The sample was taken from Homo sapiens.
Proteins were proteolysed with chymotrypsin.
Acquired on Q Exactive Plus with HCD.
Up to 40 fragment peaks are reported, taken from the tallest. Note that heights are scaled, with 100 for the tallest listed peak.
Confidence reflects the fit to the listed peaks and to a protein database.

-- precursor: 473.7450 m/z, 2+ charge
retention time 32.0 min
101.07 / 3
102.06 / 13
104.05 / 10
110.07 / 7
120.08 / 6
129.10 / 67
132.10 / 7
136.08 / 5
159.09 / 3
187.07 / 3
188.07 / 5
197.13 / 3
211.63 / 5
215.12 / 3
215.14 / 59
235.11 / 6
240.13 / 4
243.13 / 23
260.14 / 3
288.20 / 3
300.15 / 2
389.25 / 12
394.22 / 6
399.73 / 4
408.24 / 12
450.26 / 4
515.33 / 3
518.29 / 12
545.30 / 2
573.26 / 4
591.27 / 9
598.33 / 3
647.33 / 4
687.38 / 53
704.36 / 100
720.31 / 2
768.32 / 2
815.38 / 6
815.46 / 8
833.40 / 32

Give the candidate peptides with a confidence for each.
LEGEETRL
Conf.: 0.99

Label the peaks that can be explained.
imm(E): 102.06
y1+: 132.10
int(EG): 187.07
a2+: 215.14
b2+: 243.13
y2+: 288.20
b3+: 300.15
y3+: 389.25
y4+: 518.29
y5+: 647.33
y6+: 704.36
b7+: 815.38
y7+: 833.40

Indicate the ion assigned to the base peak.
You are looking at y6+ at m/z 704.36, which corresponds to the last 6 residues (GEETRL), charge 1+.

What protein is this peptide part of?
Neurofilament light polypeptide (NEFL, P07196), residues 393 to 400.

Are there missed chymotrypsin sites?
The peptide has 1, after L1.